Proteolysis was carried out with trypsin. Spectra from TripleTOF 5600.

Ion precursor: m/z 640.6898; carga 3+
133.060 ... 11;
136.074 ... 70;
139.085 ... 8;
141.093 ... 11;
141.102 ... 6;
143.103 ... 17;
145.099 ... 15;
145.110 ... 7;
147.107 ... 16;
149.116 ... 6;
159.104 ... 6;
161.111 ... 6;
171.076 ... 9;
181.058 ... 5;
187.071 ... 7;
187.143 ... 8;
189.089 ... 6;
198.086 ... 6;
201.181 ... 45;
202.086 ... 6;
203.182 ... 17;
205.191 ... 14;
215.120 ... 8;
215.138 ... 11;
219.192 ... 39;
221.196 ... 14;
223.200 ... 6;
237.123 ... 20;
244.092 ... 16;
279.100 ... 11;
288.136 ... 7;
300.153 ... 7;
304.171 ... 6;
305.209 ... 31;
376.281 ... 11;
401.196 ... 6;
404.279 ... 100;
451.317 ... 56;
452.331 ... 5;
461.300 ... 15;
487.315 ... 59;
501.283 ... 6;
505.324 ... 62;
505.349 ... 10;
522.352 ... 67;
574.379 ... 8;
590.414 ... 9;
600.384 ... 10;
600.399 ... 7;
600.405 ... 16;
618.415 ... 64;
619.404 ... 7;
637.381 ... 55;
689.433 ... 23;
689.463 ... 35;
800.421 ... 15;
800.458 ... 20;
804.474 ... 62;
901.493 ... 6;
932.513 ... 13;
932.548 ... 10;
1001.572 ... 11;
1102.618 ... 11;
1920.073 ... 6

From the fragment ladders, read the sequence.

The neutral mass of the precursor (m/z 640.6898, 3+) is 1919.048 Da.

The y series is read from the C-terminus and starts from water plus a proton (19.018):
y1 451.317: +432.299 = K(+304.21)
y2 522.352: +71.035 = A
y3 637.381: +115.029 = D
y4 800.458: +163.077 = Y
y5 901.493: +101.035 = T
From the final y ion to the full peptide (MH+): 1018.56 = a gap of unknown composition

b series, read from the N-terminus, beginning at a proton (1.007):
b1 404.279: +403.272 = V with the terminal +304.21
b2 505.324: +101.045 = T
b3 618.415: +113.091 = L/I
b4 689.463: +71.048 = A
b5 804.474: +115.011 = D
b6 932.548: +128.074 = Q

Between the cleavages of b 932.548 and y 901.493, by the precursor mass: 87.02 = S

The matched peptide reads [iTRAQ8plex]-VTLADQSTYDAK[iTRAQ8plex] and has a calculated mass of 1919.046 Da. Note that the steps do not separate L from I.

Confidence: high
Matched peaks: 404.279 -> b1; 136.074 -> imm(Y); 522.352 -> y2; 618.415 -> b3; 505.324 -> b2; 804.474 -> b5; 487.315 -> b2-18; 451.317 -> y1; 637.381 -> y3; 689.463 -> b4; 800.458 -> y4; 600.405 -> b3-18; 244.092 -> internal DQ; 1102.618 -> b8-18; 215.138 -> internal TL; 376.281 -> a1; 1001.572 -> b7-18; 932.548 -> b6; 590.414 -> a3; 171.076 -> internal ST-18; 187.143 -> internal TL-28; 300.153 -> internal LAD; 187.071 -> internal AD; 901.493 -> y5; 189.089 -> internal ST